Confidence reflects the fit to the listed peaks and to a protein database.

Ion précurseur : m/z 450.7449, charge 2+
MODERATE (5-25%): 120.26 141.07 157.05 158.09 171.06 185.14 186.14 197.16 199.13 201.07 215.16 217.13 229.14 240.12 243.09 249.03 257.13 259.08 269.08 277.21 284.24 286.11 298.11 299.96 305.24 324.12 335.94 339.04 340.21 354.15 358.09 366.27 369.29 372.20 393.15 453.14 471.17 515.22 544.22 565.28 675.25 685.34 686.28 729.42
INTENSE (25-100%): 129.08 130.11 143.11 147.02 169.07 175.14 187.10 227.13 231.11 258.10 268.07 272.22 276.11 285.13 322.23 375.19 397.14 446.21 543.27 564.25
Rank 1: [Ammonia-loss]-QFVPAVEK [99%]
Modified residues: ammonia loss on the N-terminus
Molecular formula: C43H65N9O12
Calculated monoisotopic mass: 899.4753 Da
Precursor mass error: -0.0 ppm
Explained intensity: 28%
Protein's organism: Rattus norvegicus
Measured neutral mass: 899.475 Da
Stretches of unproven order: Q1-V3
Matched peaks: y_1 147.02, y_2 276.11, y_3 375.19, y_4 446.21, y_5 543.27, y_5(2+) 272.22, b_3 358.09, y_1-H2O 129.08, b_3-H2O 340.21, a_2 231.11, y_5 M+1 544.22

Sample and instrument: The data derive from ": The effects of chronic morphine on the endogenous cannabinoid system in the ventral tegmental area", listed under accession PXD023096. organism=Rattus norvegicus. Conditions of this sample: strain: Sprague Dawley; material: ventral tegmental area tissue; extract: RIPA lysate, SDS-PAGE in-gel trypsin digest. The instrument was Orbitrap Fusion Lumos. The fragment scans are low resolution (about ±0.5 m/z).